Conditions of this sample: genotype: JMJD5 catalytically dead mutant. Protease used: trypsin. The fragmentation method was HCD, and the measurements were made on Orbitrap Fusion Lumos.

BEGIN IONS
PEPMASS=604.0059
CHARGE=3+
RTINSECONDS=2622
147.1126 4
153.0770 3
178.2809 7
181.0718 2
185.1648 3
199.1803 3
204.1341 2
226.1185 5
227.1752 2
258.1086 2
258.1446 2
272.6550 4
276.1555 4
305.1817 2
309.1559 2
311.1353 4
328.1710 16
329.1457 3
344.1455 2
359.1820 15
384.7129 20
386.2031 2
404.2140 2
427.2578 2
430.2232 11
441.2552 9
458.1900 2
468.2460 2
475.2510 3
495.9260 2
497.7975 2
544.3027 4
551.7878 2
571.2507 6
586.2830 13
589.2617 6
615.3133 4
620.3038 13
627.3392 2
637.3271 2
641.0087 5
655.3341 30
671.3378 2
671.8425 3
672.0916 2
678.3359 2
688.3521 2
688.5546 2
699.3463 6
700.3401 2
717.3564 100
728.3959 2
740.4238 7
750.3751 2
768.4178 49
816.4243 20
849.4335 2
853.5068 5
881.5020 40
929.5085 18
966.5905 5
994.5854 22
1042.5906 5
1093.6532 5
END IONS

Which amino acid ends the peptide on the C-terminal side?
K, that is, lysine.

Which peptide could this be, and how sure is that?
  RLC[Carbamidomethyl]PQLIIVPPNFDK	secure, 99%

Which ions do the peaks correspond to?
147.11 y1 | 199.18 internal LI-CO | 226.12 internal PQ | 227.18 internal LI | 309.16 internal PPN | 328.17 b5++ | 359.18 y6++ | 384.71 b6++ | 430.22 b3 | 441.26 b7++ | 497.80 b8++ | 571.25 internal PPNFD | 620.30 y5 | 627.34 a5 | 637.33 b5-H2O | 655.33 b5 | 699.35 y6-H2O | 717.36 y6 | 740.42 a6 | 768.42 b6 | 816.42 y7 | 853.51 a7 | 881.50 b7 | 929.51 y8 | 966.59 a8 | 994.59 b8 | 1042.59 y9 | 1093.65 b9

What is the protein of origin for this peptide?
DNA polymerase kappa (POLK, Q9UBT6, Homo sapiens), residues 159 to 173; number of other genes with the same peptide: 1.

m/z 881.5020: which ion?
m/z 881.5020 represents b7, namely the first 7 residues (RLCPQLI), charge 1+.

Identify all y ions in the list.
y1, y5, y6, y7, y8 and y9.